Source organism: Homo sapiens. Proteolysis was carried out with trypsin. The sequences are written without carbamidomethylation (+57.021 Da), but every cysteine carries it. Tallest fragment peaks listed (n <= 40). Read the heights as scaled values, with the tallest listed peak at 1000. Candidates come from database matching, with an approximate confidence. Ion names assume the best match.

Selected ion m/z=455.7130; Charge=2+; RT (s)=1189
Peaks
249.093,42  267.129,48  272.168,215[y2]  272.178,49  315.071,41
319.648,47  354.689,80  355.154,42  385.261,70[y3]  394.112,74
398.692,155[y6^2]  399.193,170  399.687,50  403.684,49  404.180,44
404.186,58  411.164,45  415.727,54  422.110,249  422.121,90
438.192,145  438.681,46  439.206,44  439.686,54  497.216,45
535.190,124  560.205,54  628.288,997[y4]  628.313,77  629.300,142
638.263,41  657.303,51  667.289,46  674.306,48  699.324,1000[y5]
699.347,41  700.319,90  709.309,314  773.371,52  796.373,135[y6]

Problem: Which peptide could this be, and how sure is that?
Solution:
- NPAY[Phospho]IPR (99%)

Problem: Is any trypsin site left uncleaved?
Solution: It has none.

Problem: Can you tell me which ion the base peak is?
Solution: m/z 699.324 = y5; the last 5 residues (AYIPR), charge 1+.

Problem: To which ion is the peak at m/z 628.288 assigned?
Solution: It is y4 at m/z 628.288: the last 4 residues (YIPR), charge 1+.